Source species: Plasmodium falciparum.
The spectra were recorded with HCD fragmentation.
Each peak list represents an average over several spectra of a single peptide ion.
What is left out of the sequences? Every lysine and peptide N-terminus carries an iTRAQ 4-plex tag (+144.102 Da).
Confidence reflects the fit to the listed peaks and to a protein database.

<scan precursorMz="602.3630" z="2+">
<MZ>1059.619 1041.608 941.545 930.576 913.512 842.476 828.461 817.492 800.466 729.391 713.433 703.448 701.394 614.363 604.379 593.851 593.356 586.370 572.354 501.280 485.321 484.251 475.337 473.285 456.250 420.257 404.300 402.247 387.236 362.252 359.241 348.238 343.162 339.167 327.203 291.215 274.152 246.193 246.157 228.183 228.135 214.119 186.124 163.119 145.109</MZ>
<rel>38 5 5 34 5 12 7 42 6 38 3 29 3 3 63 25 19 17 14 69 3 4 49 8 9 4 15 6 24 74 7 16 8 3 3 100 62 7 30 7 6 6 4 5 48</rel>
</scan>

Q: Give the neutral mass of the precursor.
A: Neutral mass = 2 × (m/z − 1.00728) = 1202.711 Da.

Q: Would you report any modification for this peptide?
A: None.

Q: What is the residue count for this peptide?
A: The peptide has 8 residues.

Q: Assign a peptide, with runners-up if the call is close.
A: EINVEIAK [almost certain]

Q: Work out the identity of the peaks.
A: 145.109 -> whole tag | 186.124 -> int NV-CO | 214.119 -> int NV | 228.135 -> int IN | 246.157 -> a1 | 274.152 -> b1 | 291.215 -> y1 | 327.203 -> int INV | 343.162 -> int NVE | 359.241 -> a2 | 362.252 -> y2 | 387.236 -> b2 | 456.250 -> int INVE | 473.285 -> a3 | 475.337 -> y3 | 484.251 -> b3-NH3 | 501.280 -> b3 | 586.370 -> y4-H2O | 593.356 -> prec-H2O++ | 593.851 -> prec-NH3++ | 604.379 -> y4 | 701.394 -> a5 | 703.448 -> y5 | 729.391 -> b5 | 800.466 -> y6-NH3 | 817.492 -> y6 | 842.476 -> b6 | 913.512 -> b7 | 930.576 -> y7

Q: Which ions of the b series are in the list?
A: b1, b2, b3, b5, b6 and b7.